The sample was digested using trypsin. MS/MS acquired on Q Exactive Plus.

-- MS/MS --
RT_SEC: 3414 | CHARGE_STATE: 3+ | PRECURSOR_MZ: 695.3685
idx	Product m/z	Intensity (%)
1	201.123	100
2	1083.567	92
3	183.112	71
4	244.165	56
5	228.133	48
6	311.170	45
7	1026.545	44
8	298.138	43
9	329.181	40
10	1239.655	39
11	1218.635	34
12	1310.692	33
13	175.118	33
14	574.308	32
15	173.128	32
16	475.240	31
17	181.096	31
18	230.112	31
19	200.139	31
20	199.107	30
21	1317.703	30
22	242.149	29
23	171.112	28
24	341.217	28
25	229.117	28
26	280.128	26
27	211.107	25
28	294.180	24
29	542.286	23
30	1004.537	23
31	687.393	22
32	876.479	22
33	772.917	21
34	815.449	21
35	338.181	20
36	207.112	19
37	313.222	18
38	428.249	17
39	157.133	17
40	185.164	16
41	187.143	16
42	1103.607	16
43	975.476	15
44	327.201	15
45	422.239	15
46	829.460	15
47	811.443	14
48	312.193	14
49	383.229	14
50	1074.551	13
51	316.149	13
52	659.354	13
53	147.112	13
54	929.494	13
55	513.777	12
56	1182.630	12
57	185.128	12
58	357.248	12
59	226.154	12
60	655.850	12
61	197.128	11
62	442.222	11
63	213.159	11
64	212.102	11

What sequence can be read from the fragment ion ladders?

With a charge of 3+, the precursor at m/z 695.3685 amounts to 2083.084 Da as a neutral molecule.

The y ions, taken from the C-terminus, build up from water plus a proton (19.018):
y1 175.118: +156.100 = R
y2 338.181: +163.063 = Y
y3 475.240: +137.059 = H
y4 574.308: +99.068 = V
y5 687.393: +113.085 = L/I
y 815.449: +128.056 = a gap consistent with Q, or A + G
y 929.494: +114.045 = N
y 1026.545: +97.051 = P
y 1083.567: +57.022 = G
y 1182.630: +99.063 = V
y 1239.655: +57.025 = G
y 1310.692: +71.037 = A
Step from the last y ion to MH+: 773.40 = residues not identified by this step

The b series goes from the N-terminus, and its starting value is a proton (1.007):
b2 229.117: +228.110 = a gap consistent with D + L/I, or E + V, or M + P
b3 316.149: +87.032 = S

Between the cleavages of b 316.149 and y 1310.692, by the precursor mass: 458.26 = residues not identified by this step

That gives [228.110 Da]S[458.26 Da]AGVGPN[128.056 Da]LVHYR; these steps do not settle the rest. L = Leu or Ile.

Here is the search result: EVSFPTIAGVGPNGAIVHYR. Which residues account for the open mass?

228.110: EV, 228.111 by calculation
458.26: FPTI, 458.253 by calculation
128.056: GA, 128.059 by calculation
Total: 2083.085 Da calculated, 2083.084 Da from the precursor.

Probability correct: 0.99
Matched peaks: 157.13 is int. IA-CO, 171.11 is int. PT-CO, 175.12 is y1, 181.10 is int. PT-H2O, 185.13 is int. IA, 185.16 is int. IV-CO, 199.11 is int. PT, 201.12 is a2, 211.11 is b2-H2O, 212.10 is int. PN, 213.16 is int. IV, 228.13 is int. AGV, 229.12 is b2, 242.15 is int. IAG, 294.18 is int. PTI-H2O, 298.14 is b3-H2O, 311.17 is int. GVGP, 312.19 is int. PTI, 316.15 is b3, 338.18 is y2, 341.22 is int. IAGV, 383.23 is int. PTIA, 475.24 is y3, 513.78 is y9++, 542.29 is y10++, 574.31 is y4, 655.85 is y13++, 687.39 is y5, 811.44 is y16++, 815.45 is y7, 929.49 is y8, 1026.55 is y9, 1083.57 is y10, 1182.63 is y11, 1239.66 is y12, 1310.69 is y13
Probable second peptide in the scan: VTQVIGAVVDVQFDEKLPK, charge 3, m/z 695.73; its peaks: 147.11 is y1, 244.17 is y2, 329.18 is b3, 357.25 is y3, 428.25 is b4, 876.48 is y7, 1004.54 is y8, 1103.61 is y9, 1218.64 is y10, 1317.70 is y11